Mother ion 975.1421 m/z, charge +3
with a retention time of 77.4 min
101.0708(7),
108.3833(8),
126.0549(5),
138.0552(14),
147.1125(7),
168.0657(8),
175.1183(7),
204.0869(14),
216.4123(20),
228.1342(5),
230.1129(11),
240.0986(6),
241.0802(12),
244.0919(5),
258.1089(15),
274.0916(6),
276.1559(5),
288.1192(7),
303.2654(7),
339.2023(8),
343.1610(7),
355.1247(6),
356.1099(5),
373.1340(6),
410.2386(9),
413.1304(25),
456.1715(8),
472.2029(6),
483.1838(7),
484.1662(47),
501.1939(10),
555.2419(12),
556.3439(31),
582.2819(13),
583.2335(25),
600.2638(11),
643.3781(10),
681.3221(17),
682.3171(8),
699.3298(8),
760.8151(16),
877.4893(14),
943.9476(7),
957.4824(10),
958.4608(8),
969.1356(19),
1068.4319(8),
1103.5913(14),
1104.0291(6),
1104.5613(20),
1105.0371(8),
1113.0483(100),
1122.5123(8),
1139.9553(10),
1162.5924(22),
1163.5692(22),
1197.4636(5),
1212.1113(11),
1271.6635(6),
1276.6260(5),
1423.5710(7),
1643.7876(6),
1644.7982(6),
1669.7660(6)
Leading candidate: QEN[Deamidated]GAVVPLQAGDGEEGPAPEPHSPPSKK (prob. 90%)
Modified residues: deamidation on N3; Calculated monoisotopic mass: 2922.3995 Da; Explained intensity: 64%; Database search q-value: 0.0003; Source protein: Proline-rich transmembrane protein 2 (PRRT2, Q7Z6L0); Organism: Homo sapiens; Stretches of unproven order: Q1-E2, G4-A5, P8-Q10, A11-D13, G14-G17, P18-A19, P20-E21, P22-H23, P25-K28
Peak annotations: 101.0708 a1; 147.1125 y1; 228.1342 GAV internal; 230.1129 a2; 240.0986 b2-H2O; 241.0802 b2-NH3; 244.0919 N[Deamidated]GA internal; 258.1089 b2; 339.2023 PLQ internal; 343.1610 N[Deamidated]GAV internal; 355.1247 b3-H2O; 356.1099 b3-NH3; 373.1340 b3; 410.2386 PLQA internal; 413.1304 b4-NH3; 483.1838 b5-H2O; 484.1662 b5-NH3; 501.1939 b5; 556.3439 y5; 583.2335 b6-NH3; 600.2638 b6; 643.3781 y6; 681.3221 b7-H2O; 699.3298 b7; 877.4893 y8; 943.9476 y19^2; 969.1356 precursor-H2O^3; 1103.5913 y10; 1104.0291 y22-H2O^2; 1113.0483 y22^2; 1162.5924 y23^2; 1212.1113 y24^2; 1271.6635 y12; 1643.7876 y16; 1644.7982 y16+i

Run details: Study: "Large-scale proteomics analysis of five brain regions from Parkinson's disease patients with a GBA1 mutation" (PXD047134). Species sampled: Homo sapiens. Conditions of this sample: material: brain tissue; clinical group: idiopathic Parkinson's disease. The proteins had been digested by trypsin. Instrument = Q Exactive HF; fragmentation = HCD.